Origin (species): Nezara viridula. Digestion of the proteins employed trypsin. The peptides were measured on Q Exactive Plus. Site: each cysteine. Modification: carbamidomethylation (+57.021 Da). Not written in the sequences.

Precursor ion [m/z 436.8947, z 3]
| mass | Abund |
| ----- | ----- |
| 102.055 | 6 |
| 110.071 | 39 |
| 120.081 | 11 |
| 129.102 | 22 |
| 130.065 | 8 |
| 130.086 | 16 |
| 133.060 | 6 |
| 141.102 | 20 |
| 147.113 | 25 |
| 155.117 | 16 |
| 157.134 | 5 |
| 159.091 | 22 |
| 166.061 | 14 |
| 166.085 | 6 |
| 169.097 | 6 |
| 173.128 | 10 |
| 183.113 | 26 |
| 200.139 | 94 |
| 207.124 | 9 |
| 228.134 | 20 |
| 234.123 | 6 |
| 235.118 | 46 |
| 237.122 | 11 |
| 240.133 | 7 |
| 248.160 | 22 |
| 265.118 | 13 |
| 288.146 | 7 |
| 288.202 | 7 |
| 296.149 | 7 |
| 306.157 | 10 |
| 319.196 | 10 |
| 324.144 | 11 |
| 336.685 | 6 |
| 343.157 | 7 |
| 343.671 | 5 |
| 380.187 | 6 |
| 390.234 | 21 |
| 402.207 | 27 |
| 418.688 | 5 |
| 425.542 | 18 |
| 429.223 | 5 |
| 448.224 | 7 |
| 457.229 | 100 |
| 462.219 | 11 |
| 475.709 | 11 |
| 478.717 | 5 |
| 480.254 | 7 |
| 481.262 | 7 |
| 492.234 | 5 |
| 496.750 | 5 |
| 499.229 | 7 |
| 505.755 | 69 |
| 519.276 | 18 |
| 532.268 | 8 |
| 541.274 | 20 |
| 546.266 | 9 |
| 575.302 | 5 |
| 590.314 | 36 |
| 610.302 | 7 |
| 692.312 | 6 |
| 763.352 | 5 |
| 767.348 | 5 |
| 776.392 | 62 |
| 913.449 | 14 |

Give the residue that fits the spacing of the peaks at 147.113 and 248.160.
The two peaks differ by 101.047; this matches threonine (T), residue mass 101.048.

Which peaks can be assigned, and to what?
147.113 y1 +K, 248.160 y2 +T, 319.196 y3 +A, 390.234 y4 +A, 519.276 y5 +E, 590.314 y6 +A, 776.392 y7 +W, 913.449 y8 +H, 457.229 y8^2+, 505.755 y9^2+ +P, 541.274 y10^2+ +A, 228.134 b2 +NL, 129.102 y1-H2O, 130.086 y1-NH3, 380.187 y7-NH3^2+, 448.224 y8-H2O^2+, 496.750 y9-H2O^2+, 532.268 y10-H2O^2+, 200.139 a2, 141.102 int(AP-CO), 169.097 int(AP), 207.124 int(PH-CO), 235.118 int(PH), 296.149 int(HW-CO), 306.157 int(APH), 324.144 int(HW), 492.234 int(APHW), 692.312 int(PHWAEA), 102.055 imm. E, 110.071 imm. H, 159.091 imm. W

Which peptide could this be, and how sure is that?
NLAPHWAEAATK
Confidence in the match: high, 99%